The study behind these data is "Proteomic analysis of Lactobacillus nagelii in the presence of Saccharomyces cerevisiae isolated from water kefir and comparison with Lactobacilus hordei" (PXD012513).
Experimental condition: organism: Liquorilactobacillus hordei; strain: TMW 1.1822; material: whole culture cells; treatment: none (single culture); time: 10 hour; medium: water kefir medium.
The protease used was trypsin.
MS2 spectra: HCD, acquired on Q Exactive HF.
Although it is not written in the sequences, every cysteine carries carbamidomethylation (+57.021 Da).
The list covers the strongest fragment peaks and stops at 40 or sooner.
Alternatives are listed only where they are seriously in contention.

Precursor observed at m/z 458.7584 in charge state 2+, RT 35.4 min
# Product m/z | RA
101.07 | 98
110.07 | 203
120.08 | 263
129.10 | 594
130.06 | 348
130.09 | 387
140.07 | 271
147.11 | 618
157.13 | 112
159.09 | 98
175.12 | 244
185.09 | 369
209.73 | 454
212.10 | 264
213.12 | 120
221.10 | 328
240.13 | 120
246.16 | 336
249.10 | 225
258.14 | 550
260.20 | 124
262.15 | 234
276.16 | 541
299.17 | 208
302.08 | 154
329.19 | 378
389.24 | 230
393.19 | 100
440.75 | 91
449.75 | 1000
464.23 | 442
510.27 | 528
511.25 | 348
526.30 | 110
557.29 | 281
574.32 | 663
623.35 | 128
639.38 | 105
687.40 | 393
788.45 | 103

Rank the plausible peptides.
1) QTINAIEK (prob. 0.99)

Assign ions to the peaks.
147.11: y_1, 276.16: y_2, 389.24: y_3, 574.32: y_5, 687.40: y_6, 788.45: y_7, 129.10: y_1-H2O, 130.09: y_1-NH3, 258.14: y_2-H2O, 557.29: y_5-NH3, 212.10: b_2-H2O, 510.27: b_5-H2O, 511.25: b_5-NH3, 623.35: b_6-H2O, 101.07: a_1, 449.75: precursor-H2O++, 299.17: int. INA

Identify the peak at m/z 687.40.
The peak at m/z 687.40 is y_6: the last 6 residues (INAIEK), charge 1+.

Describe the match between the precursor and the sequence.
The calculated m/z equals 458.7585; accordingly, the error equals -0.3 ppm.

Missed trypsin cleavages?
Count: 0.

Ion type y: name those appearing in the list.
y1, y2, y3, y5, y6 and y7.